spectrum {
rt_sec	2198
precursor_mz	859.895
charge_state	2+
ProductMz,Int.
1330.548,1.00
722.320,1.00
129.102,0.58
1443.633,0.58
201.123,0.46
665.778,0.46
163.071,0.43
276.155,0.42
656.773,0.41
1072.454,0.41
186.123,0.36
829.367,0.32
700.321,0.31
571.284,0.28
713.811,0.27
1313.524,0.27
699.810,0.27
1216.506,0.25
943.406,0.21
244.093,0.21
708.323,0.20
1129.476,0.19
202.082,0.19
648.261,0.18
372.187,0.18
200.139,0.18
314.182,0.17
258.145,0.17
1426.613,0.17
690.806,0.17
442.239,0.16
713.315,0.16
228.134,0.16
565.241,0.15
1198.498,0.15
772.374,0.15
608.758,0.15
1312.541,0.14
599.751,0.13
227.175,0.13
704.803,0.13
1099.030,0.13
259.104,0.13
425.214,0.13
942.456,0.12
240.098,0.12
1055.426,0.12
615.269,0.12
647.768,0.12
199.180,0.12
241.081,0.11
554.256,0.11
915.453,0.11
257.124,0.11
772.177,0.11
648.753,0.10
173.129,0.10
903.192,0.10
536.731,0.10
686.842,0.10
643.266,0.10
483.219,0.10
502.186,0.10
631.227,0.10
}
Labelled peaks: 163.071 -> y2 | 173.129 -> internal-LS-CO | 186.123 -> b2 | 199.180 -> internal-IL-CO | 200.139 -> internal-NI-CO | 201.123 -> internal-LS | 202.082 -> internal-SN | 227.175 -> internal-IL | 228.134 -> internal-NI | 244.093 -> internal-EN | 257.124 -> internal-QQ | 258.145 -> y3-H2O | 259.104 -> internal-GSN | 276.155 -> y3 | 314.182 -> b3 | 372.187 -> internal-GSNI | 425.214 -> b4-NH3 | 442.239 -> b4 | 536.731 -> b9²⁺ | 554.256 -> b5-NH3 | 565.241 -> b10²⁺ | 571.284 -> b5 | 599.751 -> b11-H2O²⁺ | 608.758 -> b11²⁺ | 656.773 -> b12-H2O²⁺ | 665.778 -> b12²⁺ | 700.321 -> b6 | 713.315 -> b13-H2O²⁺ | 713.811 -> b13-NH3²⁺ | 722.320 -> b13²⁺ | 829.367 -> b7 | 943.406 -> b8 | 1055.426 -> b9-NH3 | 1072.454 -> b9 | 1129.476 -> b10 | 1198.498 -> b11-H2O | 1216.506 -> b11 | 1312.541 -> b12-H2O | 1313.524 -> b12-NH3 | 1330.548 -> b12 | 1426.613 -> b13-NH3 | 1443.633 -> b13
Ranking: {"GKQQEEENEGSNILSG": "99%"}
PTMs: none
Elemental formula: C68H111N21O31
Calculated mass: 1717.7755 Da
Matched intensity: 77%
Bond coverage: 13 of 15
Protein: Glycinin G2 (GY2, P04405)
Precursor neutral mass: 1717.775 Da
Peptide ends: one end was not made by the enzyme
Stretches of unproven order: G1-K2, S15-G16

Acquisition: Recorded for this sample: organism: Glycine max; material: soybean protein isolate; extract: alkaline extraction, acid precipitation, soluble at pH 7.2, ultrafiltration 3 kDa. Digestion was done with trypsin. The peptide ions were fragmented by HCD; the mass spectrometer was Orbitrap Exploris 480.